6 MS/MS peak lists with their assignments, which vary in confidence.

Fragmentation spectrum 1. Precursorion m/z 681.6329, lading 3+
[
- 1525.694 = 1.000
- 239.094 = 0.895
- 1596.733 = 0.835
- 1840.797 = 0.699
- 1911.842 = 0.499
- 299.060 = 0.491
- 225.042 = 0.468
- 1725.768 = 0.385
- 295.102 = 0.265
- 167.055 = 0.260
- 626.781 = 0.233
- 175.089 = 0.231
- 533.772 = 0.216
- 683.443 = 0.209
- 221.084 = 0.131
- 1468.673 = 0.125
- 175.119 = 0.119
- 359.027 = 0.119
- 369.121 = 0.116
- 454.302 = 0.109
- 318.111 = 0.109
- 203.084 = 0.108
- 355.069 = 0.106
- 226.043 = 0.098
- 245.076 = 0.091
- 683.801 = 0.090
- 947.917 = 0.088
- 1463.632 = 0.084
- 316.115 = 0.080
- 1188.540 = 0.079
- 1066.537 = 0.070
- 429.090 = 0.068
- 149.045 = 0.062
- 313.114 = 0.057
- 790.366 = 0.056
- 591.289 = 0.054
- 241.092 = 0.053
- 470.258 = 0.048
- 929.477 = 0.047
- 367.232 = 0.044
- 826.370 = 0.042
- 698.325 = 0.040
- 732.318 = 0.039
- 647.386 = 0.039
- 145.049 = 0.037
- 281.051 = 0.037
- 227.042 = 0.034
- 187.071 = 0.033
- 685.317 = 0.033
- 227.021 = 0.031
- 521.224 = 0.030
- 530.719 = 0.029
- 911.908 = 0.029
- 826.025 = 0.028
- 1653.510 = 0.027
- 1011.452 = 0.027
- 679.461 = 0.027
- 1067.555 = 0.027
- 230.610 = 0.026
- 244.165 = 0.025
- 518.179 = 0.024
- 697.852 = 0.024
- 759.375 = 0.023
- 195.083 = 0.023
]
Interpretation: MADEAGSEADHEGTHSTK[Methyl]R
Reliability: 0.70
Other possibilities: MADEAGSEADHE[Methyl]GTHSTKR, 0.15
The fragments leave the site open.
Protein's organism: Homo sapiens
Neutral mass: 2041.877 Da
Marked peaks, assuming the first:
  175.119 y1
  929.477 y8
  1066.537 y9
  533.772 y9 2+
  591.289 y10 2+
  1468.673 y13
  1525.694 y14
  1596.733 y15
  1725.768 y16
  1840.797 y17
  1911.842 y18
  203.084 b2
  318.111 b3
  911.908 y17-H2O 2+
  947.917 y18-NH3 2+
  175.089 a2
  187.071 internal AD
  244.165 internal TK[Methyl]
  245.076 internal DE
  316.115 internal ADE

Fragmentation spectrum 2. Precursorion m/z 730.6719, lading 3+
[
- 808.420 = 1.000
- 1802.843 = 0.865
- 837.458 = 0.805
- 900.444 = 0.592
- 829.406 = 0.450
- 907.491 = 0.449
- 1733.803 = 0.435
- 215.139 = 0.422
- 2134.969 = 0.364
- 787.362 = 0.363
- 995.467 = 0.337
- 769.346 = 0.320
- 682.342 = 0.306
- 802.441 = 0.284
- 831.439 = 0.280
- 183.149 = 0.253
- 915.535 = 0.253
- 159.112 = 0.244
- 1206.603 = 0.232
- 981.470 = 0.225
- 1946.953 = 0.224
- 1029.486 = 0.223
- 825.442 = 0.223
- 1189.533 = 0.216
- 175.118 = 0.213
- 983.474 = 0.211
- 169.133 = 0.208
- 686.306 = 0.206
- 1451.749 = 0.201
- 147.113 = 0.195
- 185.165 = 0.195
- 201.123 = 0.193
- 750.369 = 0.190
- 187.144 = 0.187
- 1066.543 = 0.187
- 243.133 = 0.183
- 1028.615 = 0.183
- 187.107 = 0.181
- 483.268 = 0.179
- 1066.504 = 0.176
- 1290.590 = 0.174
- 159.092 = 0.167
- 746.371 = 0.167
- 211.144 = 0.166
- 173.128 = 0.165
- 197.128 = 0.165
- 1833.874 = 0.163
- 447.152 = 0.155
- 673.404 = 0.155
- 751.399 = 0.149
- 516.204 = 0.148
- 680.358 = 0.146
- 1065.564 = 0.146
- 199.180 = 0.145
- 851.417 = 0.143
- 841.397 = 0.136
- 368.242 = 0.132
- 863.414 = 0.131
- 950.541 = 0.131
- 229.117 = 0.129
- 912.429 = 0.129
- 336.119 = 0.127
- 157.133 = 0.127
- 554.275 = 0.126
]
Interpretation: REDN[Deamidated]GLTLTC[Carbamidomethyl]EAFSEAFTK
Reliability: 0.95
Modified residues: deamidation on N4 and carbamidomethylation on C10
Calculated mass: 2188.9947 Da
Explained intensity: 20%
Protein's organism: Homo sapiens
Neutral mass: 2188.994 Da
Marked peaks:
  147.113 y1
  682.342 y6
  829.406 y7
  1029.486 y9
  1189.533 y10
  516.204 b4
  686.306 b6
  787.362 b7
  900.444 b8
  769.346 b7-H2O
  983.474 b9-H2O

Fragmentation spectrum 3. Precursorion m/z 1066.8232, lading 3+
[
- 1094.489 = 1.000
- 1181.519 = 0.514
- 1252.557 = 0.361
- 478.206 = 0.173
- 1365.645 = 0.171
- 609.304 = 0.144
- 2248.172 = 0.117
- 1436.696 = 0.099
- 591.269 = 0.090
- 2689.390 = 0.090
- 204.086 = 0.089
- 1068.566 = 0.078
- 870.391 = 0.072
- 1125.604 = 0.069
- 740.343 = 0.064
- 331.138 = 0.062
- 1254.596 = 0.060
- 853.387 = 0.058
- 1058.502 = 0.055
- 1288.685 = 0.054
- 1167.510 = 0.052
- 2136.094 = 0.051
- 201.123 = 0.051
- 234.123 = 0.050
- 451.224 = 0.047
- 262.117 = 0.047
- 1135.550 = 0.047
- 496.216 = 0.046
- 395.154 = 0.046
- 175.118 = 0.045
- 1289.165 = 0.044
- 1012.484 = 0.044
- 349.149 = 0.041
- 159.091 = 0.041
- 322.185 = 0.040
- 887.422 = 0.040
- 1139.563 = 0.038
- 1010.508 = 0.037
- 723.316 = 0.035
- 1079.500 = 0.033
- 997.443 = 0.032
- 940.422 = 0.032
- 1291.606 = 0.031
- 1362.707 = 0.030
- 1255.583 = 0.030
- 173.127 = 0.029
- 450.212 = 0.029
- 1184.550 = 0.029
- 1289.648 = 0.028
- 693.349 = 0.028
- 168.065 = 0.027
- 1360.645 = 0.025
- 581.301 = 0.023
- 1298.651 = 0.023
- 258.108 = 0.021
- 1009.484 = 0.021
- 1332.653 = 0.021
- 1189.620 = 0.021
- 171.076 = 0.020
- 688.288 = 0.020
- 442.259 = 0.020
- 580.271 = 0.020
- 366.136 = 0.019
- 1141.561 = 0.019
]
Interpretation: [Carbamidomethyl]-GFSFIMFTSAGSEGTGQALASPGSC[Carbamidomethyl]LEEFR
Reliability: 0.65
Neutral mass: 3197.448 Da
Marked peaks:
  175.118 y1
  322.185 y2
  451.224 y3
  580.271 y4
  693.349 y5
  853.387 y6
  940.422 y7
  997.443 y8
  1094.489 y9
  1181.519 y10
  591.269 y10 2+
  1252.557 y11
  1365.645 y12
  1436.696 y13
  262.117 b2
  349.149 b3
  496.216 b4
  609.304 b5
  740.343 b6
  887.422 b7
  331.138 b3-H2O
  478.206 b4-H2O
  234.123 a2

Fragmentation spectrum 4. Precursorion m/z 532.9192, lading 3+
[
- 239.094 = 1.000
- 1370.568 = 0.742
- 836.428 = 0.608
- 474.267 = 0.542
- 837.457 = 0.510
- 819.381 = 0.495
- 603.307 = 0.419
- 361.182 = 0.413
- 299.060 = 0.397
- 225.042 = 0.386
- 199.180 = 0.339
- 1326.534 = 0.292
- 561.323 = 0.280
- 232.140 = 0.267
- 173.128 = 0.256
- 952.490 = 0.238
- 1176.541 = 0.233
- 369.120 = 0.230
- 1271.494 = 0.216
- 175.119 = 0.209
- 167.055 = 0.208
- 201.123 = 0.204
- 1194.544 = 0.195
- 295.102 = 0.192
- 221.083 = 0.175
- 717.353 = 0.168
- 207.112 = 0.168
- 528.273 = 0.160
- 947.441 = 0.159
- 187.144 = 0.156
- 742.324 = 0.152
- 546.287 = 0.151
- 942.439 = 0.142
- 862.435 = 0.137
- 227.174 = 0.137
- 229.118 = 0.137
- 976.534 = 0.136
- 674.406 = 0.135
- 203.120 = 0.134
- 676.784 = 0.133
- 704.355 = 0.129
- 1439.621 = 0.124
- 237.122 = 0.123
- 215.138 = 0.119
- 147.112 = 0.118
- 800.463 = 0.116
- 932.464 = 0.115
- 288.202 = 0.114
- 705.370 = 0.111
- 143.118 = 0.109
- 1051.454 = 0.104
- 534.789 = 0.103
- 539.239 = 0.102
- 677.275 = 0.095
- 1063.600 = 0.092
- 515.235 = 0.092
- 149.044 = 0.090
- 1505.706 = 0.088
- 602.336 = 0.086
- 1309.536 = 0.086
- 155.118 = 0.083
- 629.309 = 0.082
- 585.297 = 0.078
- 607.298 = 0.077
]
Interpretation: LLVVDQETDEELR and a calcium ion in place of two protons (+37.947 Da), position not fixed by the fragments
Reliability: 0.90
Protein's organism: Homo sapiens
Neutral mass: 1595.736 Da
Marked peaks:
  175.119 y1
  288.202 y2
  546.287 y4
  1271.494 y10
  1370.568 y11
  742.324 y12 2+
  227.174 b2
  1051.454 b9
  1309.536 b11
  528.273 y4-H2O
  676.784 y11-H2O 2+
  677.275 y11-NH3 2+
  199.180 a2

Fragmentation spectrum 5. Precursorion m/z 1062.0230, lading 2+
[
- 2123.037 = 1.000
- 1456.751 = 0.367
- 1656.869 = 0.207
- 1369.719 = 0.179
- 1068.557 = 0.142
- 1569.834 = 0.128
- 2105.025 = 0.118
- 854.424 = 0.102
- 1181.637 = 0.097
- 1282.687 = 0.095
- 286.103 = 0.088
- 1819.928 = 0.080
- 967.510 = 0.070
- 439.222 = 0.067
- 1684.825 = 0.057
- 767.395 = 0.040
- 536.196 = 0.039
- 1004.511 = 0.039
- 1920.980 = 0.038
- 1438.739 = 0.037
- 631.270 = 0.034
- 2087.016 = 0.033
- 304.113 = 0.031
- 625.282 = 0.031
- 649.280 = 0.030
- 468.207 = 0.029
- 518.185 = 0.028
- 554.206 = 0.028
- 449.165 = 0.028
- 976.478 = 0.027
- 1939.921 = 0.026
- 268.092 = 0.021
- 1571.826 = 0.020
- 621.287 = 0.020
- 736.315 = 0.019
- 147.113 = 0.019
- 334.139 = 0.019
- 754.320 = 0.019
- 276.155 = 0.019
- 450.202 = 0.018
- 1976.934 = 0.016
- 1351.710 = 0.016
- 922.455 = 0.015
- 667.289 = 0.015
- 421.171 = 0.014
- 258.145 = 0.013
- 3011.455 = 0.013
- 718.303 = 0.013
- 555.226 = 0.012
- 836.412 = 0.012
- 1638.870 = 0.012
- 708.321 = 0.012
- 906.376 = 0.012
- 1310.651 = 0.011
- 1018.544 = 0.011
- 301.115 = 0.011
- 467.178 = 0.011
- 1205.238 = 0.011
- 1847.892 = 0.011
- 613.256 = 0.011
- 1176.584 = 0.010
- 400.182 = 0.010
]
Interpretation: DSTYSLSSTLTLSK[Methyl]ADYEK
Reliability: 0.85
Modified residues: methylation on K14
Calculated mass: 2122.0318 Da
Explained intensity: 85%
Neutral mass: 2122.031 Da
Marked peaks:
  147.113 y1
  276.155 y2
  439.222 y3
  625.282 y5
  767.395 y6
  854.424 y7
  967.510 y8
  1068.557 y9
  1181.637 y10
  1282.687 y11
  1369.719 y12
  1456.751 y13
  1569.834 y14
  1656.869 y15
  1819.928 y16
  1920.980 y17
  1004.511 y18 2+
  304.113 b3
  467.178 b4
  554.206 b5
  667.289 b6
  754.320 b7
  1684.825 b16
  1847.892 b17
  1976.934 b18
  258.145 y2-H2O
  836.412 y7-H2O
  1351.710 y12-H2O
  1438.739 y13-H2O
  1638.870 y15-H2O
  286.103 b3-H2O
  449.165 b4-H2O
  536.196 b5-H2O
  649.280 b6-H2O
  736.315 b7-H2O
  2123.037 precursor

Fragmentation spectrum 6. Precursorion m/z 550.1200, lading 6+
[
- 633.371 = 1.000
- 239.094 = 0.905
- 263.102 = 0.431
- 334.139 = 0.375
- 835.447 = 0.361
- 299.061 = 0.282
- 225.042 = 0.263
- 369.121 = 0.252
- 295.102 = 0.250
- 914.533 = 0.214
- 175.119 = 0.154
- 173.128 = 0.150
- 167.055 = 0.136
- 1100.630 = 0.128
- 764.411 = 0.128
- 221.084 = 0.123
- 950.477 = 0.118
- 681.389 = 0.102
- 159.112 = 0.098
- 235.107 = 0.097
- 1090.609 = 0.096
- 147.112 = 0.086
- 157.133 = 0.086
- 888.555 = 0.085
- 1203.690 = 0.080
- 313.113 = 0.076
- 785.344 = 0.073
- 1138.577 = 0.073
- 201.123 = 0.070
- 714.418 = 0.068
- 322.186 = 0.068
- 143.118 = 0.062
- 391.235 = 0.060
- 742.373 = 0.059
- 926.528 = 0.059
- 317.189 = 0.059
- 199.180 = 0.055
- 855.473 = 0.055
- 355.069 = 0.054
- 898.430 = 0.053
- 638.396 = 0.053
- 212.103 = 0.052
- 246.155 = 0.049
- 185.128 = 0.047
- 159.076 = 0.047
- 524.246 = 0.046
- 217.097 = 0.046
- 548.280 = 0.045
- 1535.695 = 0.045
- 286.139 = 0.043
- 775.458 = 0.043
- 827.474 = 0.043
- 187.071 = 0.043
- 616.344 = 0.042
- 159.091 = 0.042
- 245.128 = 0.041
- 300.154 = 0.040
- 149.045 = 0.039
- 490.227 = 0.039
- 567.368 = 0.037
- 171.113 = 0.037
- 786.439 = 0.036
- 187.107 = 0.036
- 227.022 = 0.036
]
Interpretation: VADALTNAVAHVDDM[Oxidation]PNALSALSDLHAHK[Methyl]LR
Reliability: 0.25
Other possibilities: VADALTNAVAHVDDMP[Oxidation]NALSALSDLHAHK[Methyl]LR, 0.15
The fragments leave the site open.
Neutral mass: 3294.676 Da
Marked peaks, assuming the first:
  175.119 y1
  567.368 y4
  775.458 y6
  888.555 y7
  1090.609 y9
  1203.690 y10
  681.389 y12 2+
  171.113 b2
  286.139 b3
  855.473 b9
  143.118 a2

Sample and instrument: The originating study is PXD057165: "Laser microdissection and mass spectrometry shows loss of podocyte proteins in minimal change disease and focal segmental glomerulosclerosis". Taxonomy: Homo sapiens. Observational proteomic study comparing podocyte proteins in laser-microdissected glomeruli from kidney biopsies of adults with minimal change disease and primary focal segmental glomerulosclerosis against membranous nephropathy (proteinuric control) and time-zero kidney transplant biopsies (nonproteinuric control). Each case was processed and analysed separately by label-free LC-MS/MS. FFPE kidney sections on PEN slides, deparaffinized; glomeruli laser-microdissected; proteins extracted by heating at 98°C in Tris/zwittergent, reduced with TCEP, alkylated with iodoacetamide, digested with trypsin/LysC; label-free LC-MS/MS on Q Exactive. Conditions of this sample: material: kidney glomeruli (laser-microdissected, FFPE biopsy); clinical group: membranous nephropathy. Peptides were produced with trypsin as the protease. MS instrument: Q Exactive.